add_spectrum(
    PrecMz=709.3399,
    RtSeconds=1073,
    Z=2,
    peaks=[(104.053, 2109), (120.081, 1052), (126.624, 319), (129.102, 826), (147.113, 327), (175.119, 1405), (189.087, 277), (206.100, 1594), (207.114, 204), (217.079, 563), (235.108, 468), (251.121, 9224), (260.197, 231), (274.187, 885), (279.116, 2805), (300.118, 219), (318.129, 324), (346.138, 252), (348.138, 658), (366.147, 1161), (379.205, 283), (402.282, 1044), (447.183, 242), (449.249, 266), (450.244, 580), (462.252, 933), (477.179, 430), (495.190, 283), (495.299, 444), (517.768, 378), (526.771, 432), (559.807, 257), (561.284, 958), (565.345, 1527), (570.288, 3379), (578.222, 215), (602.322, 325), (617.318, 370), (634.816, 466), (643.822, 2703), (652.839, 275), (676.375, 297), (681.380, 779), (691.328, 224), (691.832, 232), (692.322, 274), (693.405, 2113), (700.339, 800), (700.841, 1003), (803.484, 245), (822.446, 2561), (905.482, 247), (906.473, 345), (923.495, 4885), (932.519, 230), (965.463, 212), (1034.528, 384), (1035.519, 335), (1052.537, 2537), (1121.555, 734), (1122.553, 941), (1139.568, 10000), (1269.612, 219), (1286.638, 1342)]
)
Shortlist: {"MFSETEQYKVR": 0.90}
PTMs: none; Formula: C62H96N16O20S; Precursor mass error: -3.9 ppm; Intensity explained: 87%; Cleavages seen: 10 of 10; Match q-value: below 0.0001; From protein: Adenosylhomocysteinase (ahcY, B2UR10); Observed mass: 1416.665 Da; Stretches of unproven order: none
Labelled peaks: [(104.053, "immonium M"), (120.081, "immonium F"), (175.119, "y1+"), (207.114, "internal FS-CO"), (235.108, "internal FS"), (251.121, "a2+"), (274.187, "y2+"), (279.116, "b2+"), (300.118, "internal SET-H2O"), (318.129, "internal SET"), (348.138, "b3-H2O+"), (366.147, "b3+"), (402.282, "y3+"), (462.252, "y7++"), (477.179, "b4-H2O+"), (495.190, "b4+"), (517.768, "y8-H2O++"), (526.771, "y8++"), (561.284, "y9-H2O++"), (565.345, "y4+"), (570.288, "y9++"), (578.222, "b5-H2O+"), (634.816, "y10-H2O++"), (643.822, "y10++"), (676.375, "y5-NH3+"), (693.405, "y5+"), (700.339, "parent-H2O++"), (700.841, "parent-H2O++ iso1"), (822.446, "y6+"), (905.482, "y7-H2O+"), (906.473, "y7-NH3+"), (923.495, "y7+"), (1034.528, "y8-H2O+"), (1035.519, "y8-NH3+"), (1052.537, "y8+"), (1121.555, "y9-H2O+"), (1122.553, "y9-H2O+ iso1"), (1139.568, "y9+"), (1269.612, "y10-NH3+"), (1286.638, "y10+")]

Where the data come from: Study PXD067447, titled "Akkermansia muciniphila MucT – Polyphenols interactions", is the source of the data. The analysed material came from Akkermansia muciniphila ATCC BAA-835. Recorded for this sample: strain: MucT (ATCC BAA-835); material: cells; medium: basal medium; treatment: vehicle control; time: 21 h. Proteolysis: trypsin. MS2 spectra: HCD, acquired on Orbitrap Exploris 480.